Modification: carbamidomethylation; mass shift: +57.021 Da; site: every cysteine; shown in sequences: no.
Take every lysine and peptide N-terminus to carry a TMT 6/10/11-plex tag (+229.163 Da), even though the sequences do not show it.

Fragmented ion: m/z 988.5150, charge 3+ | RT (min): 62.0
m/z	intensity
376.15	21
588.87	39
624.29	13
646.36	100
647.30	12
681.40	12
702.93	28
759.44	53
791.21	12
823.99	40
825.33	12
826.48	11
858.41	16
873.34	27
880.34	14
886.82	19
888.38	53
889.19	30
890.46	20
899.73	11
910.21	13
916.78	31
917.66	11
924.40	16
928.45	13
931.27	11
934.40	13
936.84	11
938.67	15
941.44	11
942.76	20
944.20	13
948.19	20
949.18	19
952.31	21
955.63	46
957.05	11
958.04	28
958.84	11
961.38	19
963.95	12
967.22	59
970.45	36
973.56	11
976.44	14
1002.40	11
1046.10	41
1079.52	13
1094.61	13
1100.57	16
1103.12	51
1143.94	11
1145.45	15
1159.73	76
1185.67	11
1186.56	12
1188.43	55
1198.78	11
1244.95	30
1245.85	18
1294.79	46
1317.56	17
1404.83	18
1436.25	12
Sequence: EKEESDDILEEGEENLGNVK
Confidence in the match: confident, 99%
Next best: none found
Formula: C117[13C]12H210N27[15N]3O48
Theoretical neutral mass: 2962.5227 Da
Error: +0.1 ppm
Explained intensity: 50%
Backbone bonds with an ion: 12 of 19
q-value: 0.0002
Identified fragments: 376.15 = y1 | 588.87 = b6^2+ | 646.36 = y4 | 647.30 = y4 isotope | 702.93 = b8^2+ | 759.44 = y5 | 823.99 = b10^2+ | 873.34 = y6 | 888.38 = b11^2+ | 916.78 = b12^2+ | 952.31 = y15^2+ | 1002.40 = y7 | 1046.10 = b14^2+ | 1103.12 = b15^2+ | 1159.73 = b16^2+ | 1188.43 = y9 | 1244.95 = b18^2+ | 1294.79 = b19^2+ | 1317.56 = y10

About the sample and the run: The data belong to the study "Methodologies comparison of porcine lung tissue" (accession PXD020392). The sample was sourced from Sus scrofa domesticus. The sample: material: lung tissue; tmt mix: control and hydrogen sulfide inhalation lung samples; fraction: fraction 4. Digestion protease: trypsin. Instrument: Orbitrap Fusion Lumos (fragmentation by CID). Fragments were measured at unit resolution, so match them within 0.5 m/z.